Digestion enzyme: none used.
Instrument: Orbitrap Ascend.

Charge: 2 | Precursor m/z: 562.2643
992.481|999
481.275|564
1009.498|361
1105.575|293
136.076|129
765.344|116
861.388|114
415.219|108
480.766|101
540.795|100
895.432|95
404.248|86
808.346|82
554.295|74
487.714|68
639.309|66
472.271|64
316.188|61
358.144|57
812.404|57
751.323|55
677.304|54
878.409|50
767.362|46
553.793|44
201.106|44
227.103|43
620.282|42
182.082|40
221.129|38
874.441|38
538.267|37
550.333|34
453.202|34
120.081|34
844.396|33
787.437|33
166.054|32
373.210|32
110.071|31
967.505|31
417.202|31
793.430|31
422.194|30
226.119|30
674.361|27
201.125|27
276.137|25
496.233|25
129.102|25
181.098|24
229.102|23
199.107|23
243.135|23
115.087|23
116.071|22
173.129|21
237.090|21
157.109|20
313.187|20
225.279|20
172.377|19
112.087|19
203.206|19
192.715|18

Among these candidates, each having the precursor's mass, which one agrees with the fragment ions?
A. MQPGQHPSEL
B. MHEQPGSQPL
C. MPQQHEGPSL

Choose C, MPQQHEGPSL.

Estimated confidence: confident
Labelled peaks: {"110.071": "Imm-H", "201.106": "a2", "201.125": "y2-H2O", "229.102": "b2", "316.188": "y3", "373.210": "y4", "453.202": "b8++", "487.714": "b9-H2O++", "620.282": "internal PQQHE", "639.309": "y6", "677.304": "internal PQQHEG", "751.323": "b6", "808.346": "b7", "878.409": "y8-NH3", "895.432": "y8", "992.481": "y9"}